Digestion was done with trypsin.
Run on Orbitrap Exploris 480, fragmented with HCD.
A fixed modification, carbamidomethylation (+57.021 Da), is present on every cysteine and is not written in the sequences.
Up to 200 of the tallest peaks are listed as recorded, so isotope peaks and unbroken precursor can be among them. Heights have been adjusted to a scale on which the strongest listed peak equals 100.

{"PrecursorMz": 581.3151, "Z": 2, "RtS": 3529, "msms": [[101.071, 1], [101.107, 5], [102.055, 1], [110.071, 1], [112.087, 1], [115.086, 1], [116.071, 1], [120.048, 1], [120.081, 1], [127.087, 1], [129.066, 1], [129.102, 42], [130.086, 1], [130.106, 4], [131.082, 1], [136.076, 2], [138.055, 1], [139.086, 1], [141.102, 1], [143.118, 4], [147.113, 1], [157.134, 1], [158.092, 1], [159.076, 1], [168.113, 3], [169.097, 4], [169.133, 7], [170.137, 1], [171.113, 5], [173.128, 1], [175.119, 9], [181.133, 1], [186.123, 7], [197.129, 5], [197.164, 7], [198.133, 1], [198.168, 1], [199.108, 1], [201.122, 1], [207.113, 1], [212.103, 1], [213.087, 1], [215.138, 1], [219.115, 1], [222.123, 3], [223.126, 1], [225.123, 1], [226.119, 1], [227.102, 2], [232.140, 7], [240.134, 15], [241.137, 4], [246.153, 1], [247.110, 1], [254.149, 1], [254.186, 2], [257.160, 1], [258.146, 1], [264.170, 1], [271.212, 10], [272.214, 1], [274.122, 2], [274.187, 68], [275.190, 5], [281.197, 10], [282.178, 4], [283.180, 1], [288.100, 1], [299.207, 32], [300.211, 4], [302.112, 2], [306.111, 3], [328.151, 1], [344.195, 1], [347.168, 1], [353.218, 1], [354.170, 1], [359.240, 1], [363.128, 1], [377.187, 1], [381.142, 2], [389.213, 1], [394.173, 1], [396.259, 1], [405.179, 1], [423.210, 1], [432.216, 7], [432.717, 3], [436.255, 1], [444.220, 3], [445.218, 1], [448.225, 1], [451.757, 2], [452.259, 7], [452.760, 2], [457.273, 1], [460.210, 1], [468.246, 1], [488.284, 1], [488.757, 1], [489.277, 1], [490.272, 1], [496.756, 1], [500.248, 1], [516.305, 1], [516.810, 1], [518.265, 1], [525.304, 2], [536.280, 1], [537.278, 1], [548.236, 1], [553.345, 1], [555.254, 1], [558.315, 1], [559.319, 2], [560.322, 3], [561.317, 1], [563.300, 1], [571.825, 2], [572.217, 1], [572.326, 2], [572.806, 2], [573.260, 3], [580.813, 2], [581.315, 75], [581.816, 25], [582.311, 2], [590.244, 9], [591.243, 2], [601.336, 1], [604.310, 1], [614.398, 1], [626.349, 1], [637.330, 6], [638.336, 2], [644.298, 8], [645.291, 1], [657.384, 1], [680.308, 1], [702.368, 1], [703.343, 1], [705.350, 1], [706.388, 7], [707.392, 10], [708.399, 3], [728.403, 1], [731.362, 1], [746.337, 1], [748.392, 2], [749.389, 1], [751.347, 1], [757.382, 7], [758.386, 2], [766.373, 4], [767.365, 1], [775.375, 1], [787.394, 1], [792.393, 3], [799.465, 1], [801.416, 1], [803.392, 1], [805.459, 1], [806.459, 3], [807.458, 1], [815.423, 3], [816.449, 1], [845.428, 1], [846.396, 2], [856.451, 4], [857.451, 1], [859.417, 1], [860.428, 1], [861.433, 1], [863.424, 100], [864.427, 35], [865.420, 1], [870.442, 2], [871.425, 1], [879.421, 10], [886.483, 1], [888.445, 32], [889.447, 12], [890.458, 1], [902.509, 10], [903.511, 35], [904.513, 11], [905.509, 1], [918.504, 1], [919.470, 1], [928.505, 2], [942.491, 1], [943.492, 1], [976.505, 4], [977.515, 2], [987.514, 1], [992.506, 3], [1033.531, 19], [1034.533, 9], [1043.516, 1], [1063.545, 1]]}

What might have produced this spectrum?
KGIPETFDVR, 0.99

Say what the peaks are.
175.119 y1, 274.187 y2, 389.213 y3, 536.280 y4, 637.330 y5, 766.373 y6, 863.424 y7, 432.216 y7^2, 976.505 y8, 488.757 y8^2, 1033.531 y9, 186.123 b2, 299.207 b3, 396.259 b4, 525.304 b5, 626.349 b6, 888.445 b8, 987.514 b9, 158.092 y1-NH3, 257.160 y2-NH3, 846.396 y7-NH3, 423.210 y7-H2O^2, 168.113 b2-H2O, 169.097 b2-NH3, 281.197 b3-H2O, 282.178 b3-NH3, 254.149 b5-H2O^2, 870.442 b8-H2O, 871.425 b8-NH3, 101.107 a1, 271.212 a3, 572.806 precursor-NH3^2, 581.315 precursor^2, 143.118 internal GI-CO, 171.113 internal GI, 199.108 internal PE-CO, 227.102 internal PE, 328.151 internal PET, 590.244 internal PETFD, 102.055 imm E, 112.087 imm R-NH3, 120.081 imm F, 272.214 a3 13C, 275.190 y2 13C, 283.180 b3-NH3 13C, 300.211 b3 13C, 432.717 y7^2 13C, 537.278 y4 13C, 581.816 precursor^2 13C, 591.243 internal PETFD 13C, 638.336 y5 13C, 864.427 y7 13C, 889.447 b8 13C, 890.458 b8 13C2, 977.515 y8 13C, 1034.533 y9 13C
Another precursor seems to contribute: GTM(ox)VLAEPDGR [z=2] - 159.076 b2, 232.140 y2, 306.111 b3, 347.168 y3, 405.179 b4, 444.220 y4, 518.265 b5, 573.260 y5, 644.298 y6, 757.382 y7, 856.451 y8